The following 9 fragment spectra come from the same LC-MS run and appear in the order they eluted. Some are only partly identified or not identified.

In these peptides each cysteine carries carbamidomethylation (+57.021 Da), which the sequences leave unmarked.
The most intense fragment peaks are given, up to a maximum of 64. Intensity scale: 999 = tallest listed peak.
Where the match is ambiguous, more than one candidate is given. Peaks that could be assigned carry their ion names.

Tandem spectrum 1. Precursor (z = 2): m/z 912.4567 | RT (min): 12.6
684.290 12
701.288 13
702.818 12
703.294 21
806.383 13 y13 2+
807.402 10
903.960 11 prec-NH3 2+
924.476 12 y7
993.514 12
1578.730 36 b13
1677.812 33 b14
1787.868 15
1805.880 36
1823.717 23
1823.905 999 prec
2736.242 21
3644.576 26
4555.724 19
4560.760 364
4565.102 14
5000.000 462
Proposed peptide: LVNTDKNDHHQFEVK
Est. probability: 0.90

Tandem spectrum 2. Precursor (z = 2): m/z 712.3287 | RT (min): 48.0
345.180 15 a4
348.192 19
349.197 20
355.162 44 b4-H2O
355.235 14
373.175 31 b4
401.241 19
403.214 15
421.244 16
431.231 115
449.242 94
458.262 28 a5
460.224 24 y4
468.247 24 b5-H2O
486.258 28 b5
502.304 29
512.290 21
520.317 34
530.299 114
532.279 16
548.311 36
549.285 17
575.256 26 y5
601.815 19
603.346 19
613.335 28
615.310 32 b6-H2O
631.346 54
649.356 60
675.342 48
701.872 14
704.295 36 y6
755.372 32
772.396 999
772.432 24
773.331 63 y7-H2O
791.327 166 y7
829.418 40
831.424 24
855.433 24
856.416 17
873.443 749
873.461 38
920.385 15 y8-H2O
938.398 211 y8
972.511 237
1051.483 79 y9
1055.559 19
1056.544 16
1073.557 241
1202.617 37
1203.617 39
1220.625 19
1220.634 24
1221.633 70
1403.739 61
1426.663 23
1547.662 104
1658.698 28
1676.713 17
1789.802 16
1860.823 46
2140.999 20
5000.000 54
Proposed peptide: DGSLLFSEDGNNR
Est. probability: 0.99
Looks chimeric with: SLFTVTPGSEQVR/2 at m/z 710.88, with b3 = 348.19, b4 = 449.24, b5 = 548.31, b6 = 649.36, y6 = 675.34, y7 = 772.40, y8 = 873.44, y9 = 972.51, y10 = 1073.56, y11 = 1220.63

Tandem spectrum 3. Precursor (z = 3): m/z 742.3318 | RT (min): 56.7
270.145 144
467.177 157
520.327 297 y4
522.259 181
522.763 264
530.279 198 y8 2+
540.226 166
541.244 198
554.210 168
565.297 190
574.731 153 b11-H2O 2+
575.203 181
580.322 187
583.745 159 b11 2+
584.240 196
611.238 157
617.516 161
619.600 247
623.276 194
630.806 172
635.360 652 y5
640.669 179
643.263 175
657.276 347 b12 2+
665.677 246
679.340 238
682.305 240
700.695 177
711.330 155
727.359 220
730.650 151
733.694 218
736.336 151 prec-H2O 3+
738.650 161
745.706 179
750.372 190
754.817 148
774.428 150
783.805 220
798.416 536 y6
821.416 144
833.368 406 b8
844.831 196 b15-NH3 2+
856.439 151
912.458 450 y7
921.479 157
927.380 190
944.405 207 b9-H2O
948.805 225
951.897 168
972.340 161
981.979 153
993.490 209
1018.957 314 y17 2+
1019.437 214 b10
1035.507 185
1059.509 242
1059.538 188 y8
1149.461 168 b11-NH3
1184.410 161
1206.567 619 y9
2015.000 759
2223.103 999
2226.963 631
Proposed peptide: STNTKDDAEGM(+15.99)FNYDVFVR
Est. probability: 0.90

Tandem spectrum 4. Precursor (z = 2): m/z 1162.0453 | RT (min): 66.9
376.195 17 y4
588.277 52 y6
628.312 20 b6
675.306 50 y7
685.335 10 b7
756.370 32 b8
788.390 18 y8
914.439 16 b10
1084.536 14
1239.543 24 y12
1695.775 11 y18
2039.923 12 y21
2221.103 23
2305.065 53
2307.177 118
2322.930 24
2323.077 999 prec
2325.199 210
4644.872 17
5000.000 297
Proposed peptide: SPVACLGAGTGLGACYLSPDGSGR
Est. probability: 0.90

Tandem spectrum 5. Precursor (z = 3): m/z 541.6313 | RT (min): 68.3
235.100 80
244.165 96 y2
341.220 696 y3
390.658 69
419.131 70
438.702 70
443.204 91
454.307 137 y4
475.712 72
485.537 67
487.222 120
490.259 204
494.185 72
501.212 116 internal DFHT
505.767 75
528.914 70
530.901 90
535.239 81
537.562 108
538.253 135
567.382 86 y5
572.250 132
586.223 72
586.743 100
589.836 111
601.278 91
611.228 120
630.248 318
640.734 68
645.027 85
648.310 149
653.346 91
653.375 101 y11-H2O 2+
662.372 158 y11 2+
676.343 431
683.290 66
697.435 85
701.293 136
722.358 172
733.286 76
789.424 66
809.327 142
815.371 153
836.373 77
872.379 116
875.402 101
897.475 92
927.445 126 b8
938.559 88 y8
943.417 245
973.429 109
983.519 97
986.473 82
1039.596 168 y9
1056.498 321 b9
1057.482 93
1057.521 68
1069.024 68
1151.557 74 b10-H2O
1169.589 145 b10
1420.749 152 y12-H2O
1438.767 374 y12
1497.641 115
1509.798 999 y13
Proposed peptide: LADFHTELELLPPK
Est. probability: 0.99

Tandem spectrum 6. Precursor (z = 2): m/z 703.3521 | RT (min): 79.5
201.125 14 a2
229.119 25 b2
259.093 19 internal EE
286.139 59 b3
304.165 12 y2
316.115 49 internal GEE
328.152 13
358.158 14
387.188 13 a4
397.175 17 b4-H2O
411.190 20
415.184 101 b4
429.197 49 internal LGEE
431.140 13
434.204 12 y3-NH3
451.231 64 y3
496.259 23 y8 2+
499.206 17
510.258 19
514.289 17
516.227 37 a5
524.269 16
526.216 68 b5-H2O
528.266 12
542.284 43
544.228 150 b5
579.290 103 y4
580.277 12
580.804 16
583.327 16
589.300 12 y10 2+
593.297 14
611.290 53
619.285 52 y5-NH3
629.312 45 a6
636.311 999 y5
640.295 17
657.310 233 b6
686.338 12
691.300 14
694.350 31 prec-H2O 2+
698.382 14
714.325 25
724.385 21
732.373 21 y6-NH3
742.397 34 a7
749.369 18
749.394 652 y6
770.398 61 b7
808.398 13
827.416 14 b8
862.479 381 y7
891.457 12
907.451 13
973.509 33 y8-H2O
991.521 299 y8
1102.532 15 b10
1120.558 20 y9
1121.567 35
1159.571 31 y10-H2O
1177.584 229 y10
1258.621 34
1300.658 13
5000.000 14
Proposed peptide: DLGEELIGQFER
Est. probability: 0.99

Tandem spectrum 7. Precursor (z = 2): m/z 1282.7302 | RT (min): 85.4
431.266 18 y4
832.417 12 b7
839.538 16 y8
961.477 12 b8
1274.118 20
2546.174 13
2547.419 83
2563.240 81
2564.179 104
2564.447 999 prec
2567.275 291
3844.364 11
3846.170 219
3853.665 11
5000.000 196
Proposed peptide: QEFSNLLEKPQLQGIPVLVLGNK
Est. probability: 0.60

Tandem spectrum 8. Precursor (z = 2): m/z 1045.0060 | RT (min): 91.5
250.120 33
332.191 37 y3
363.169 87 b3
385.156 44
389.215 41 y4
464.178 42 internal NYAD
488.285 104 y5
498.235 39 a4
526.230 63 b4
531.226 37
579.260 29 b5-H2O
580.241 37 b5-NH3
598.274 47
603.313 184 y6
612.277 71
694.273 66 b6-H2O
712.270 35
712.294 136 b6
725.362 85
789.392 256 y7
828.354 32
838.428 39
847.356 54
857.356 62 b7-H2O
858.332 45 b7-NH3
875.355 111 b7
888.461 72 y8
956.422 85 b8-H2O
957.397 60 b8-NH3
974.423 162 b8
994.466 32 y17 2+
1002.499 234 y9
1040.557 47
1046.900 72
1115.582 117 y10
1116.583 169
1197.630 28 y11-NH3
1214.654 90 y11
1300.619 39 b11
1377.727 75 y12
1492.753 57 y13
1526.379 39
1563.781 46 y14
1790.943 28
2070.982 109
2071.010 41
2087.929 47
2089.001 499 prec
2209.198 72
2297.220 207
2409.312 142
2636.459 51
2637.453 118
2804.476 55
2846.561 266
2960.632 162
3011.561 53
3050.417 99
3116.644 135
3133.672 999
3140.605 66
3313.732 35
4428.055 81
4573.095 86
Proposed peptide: TFNYADYVLNVWDVGGQK
Est. probability: 0.99

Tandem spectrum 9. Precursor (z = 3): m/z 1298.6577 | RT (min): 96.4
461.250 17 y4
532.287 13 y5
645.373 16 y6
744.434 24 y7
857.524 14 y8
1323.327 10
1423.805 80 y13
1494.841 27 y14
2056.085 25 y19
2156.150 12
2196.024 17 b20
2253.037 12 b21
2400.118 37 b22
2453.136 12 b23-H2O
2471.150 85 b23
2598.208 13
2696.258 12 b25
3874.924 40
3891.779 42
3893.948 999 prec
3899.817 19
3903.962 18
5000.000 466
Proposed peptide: SMGGHSEQENTLNQLLVELDGFAPQQNVIVLAATNR
Est. probability: 0.90

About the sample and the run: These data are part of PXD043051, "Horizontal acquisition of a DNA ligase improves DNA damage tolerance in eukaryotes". This one is from Adineta vaga. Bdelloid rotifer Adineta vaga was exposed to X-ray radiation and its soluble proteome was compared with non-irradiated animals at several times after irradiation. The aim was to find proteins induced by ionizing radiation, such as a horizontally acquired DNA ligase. Sample conditions: material: whole animal soluble protein extract. Peptides were generated by digestion with trypsin. Data were collected on timsTOF Pro.